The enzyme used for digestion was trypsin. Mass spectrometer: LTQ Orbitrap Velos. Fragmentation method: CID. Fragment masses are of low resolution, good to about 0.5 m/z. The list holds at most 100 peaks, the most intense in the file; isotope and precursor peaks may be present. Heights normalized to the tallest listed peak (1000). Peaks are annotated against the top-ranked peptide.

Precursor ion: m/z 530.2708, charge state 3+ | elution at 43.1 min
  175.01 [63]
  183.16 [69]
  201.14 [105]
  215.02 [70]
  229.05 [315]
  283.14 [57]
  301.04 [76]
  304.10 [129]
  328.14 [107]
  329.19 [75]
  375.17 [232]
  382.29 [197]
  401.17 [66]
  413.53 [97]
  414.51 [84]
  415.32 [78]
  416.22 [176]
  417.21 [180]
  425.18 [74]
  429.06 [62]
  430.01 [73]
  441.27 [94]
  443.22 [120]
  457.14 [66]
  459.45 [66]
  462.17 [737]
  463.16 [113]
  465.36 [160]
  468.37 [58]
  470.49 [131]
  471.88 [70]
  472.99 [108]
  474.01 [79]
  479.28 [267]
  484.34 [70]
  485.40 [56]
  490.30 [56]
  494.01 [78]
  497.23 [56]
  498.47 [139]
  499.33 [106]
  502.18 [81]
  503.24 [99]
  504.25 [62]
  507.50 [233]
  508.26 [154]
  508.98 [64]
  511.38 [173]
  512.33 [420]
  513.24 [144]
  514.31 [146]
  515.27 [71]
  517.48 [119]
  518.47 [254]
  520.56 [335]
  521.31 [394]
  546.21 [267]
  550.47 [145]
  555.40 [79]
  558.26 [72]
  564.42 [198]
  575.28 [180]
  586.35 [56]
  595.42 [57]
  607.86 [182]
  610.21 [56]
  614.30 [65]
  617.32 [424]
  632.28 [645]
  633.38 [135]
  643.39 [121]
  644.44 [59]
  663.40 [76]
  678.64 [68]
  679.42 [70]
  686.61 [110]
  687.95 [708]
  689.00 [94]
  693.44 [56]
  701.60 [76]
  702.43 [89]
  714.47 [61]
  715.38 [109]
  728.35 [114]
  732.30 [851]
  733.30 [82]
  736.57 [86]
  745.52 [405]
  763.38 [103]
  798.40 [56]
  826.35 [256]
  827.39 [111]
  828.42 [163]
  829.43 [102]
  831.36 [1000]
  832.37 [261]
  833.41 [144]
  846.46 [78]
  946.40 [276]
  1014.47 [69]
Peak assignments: 175.01: y1 +R, 304.10: y2 +E, 375.17: y3 +A, 462.17: y4 +S, 575.28: y5 +L, 632.28: y6 +G, 763.38: y7 +M, 382.29: y7++, 490.30: y9++ +SE, 595.42: y11++ +PL, 687.95: y13++ +GK, 745.52: y14++ +D, 215.02: b2 +VD, 497.23: b5 +GKP, 610.21: b6 +L, 826.35: b8 +SE, 1014.47: b10 +MG, 564.42: b11++ +L, 607.86: b12++ +S, 643.39: b13++ +A, 558.26: y5-NH3, 614.30: y6-H2O, 479.28: b9++ or b5-H2O, 463.16: y4 M+1, 633.38: y6 M+1, 827.39: b8 M+1
Proposed peptide: VDGKPLSEMGLSAER (very strong, 99%)
Mods: none; Theoretical neutral mass: 1587.7927 Da; Error: -1.3 ppm; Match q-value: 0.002; Residues the ladder does not order: G3-K4, S7-E8